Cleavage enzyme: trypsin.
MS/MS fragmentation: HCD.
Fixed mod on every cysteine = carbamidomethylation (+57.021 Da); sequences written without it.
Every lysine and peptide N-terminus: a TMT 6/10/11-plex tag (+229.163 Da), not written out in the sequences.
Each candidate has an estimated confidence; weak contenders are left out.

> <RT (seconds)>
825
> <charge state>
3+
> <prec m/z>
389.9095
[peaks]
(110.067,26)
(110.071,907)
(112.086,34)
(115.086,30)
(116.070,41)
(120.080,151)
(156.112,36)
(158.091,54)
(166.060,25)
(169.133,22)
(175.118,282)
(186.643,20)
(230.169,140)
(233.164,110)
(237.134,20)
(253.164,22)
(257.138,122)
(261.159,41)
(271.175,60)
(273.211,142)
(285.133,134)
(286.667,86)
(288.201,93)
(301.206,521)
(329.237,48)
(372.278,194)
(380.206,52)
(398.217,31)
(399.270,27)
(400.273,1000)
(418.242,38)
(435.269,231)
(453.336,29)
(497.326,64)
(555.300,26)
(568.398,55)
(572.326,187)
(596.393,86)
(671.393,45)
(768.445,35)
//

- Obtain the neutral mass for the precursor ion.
  1166.707 Da, the result of (m/z minus 1.00728) times 3.

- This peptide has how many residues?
  8 residues in total.

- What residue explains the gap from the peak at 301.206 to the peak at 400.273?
  The gap is 99.067, which matches valine (V), residue mass 99.068.

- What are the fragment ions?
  {"b2": 400.273, "H immonium": 110.071, "b1": 301.206, "y1": 175.118, "y3": 435.269, "a2": 372.278, "y4": 572.326, "F immonium": 120.080, "a1": 273.211, "tag ion": 230.169, "int(HF)": 285.133, "int(HF-28)": 257.138, "int(FI-28)": 233.164, "y2": 288.201, "b4": 596.393, "y4^2+": 286.667, "b3": 497.326, "y2-17": 271.175, "a4": 568.398, "y1-17": 158.091, "y5": 671.393, "int(FI)": 261.159, "y3-17": 418.242, "y6": 768.445, "R-17 immonium": 112.086, "int(HFI)": 398.217, "y4-17": 555.300, "int(VH)": 237.134}

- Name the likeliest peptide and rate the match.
  AVPVHFIR
Estimated confidence: 99%

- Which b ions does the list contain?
  b1, b2, b3 and b4.

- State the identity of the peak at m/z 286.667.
  That's y4^2+ at m/z 286.667, in other words the last 4 residues (HFIR), charge 2+.